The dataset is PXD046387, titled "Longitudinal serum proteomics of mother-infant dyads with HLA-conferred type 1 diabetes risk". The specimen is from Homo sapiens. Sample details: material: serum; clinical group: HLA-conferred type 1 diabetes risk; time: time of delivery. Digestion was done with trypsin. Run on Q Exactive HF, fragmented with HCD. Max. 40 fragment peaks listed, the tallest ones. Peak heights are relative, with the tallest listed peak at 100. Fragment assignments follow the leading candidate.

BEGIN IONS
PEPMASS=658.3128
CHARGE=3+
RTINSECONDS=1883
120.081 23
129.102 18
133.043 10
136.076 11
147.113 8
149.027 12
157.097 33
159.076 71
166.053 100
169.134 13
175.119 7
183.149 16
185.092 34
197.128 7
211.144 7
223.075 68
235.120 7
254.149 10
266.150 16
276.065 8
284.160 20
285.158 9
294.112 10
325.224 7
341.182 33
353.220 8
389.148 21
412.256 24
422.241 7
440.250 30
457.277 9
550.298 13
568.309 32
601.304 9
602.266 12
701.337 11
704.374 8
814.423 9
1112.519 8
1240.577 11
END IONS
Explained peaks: y1 (166.053) | y2 (223.075) | y3 (294.112) | b2 (185.092) | b3 (284.160) | b4 (341.182) | b5 (440.250) | b6 (568.309) | y2-CH4SO (159.076) | b3-H2O (266.150) | b5-H2O (422.241) | b6-H2O (550.298) | a2 (157.097) | a5 (412.256) | internal-PV-CO (169.134) | internal-PI-CO (183.149) | internal-PV (197.128) | internal-PI (211.144) | internal-PVG (254.149) | internal-GVQ (285.158) | internal-PVGV (353.220) | internal-PILNEH (704.374) | F immonium (120.081) | C(cam) immonium (133.043)
Top candidate: SPVGVQPILNEHTFC(cam)AGM(ox) (strong, 90%)
Theoretical neutral mass: 1971.9183 Da
Matched intensity: 78%
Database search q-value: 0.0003
Protein: Haptoglobin (HP, P00738)
Protein positions: 326-343
Protein's organism: Homo sapiens
Observed mass: 1971.917 Da
Order not fixed by the main ion series: S1-P2, P7-C15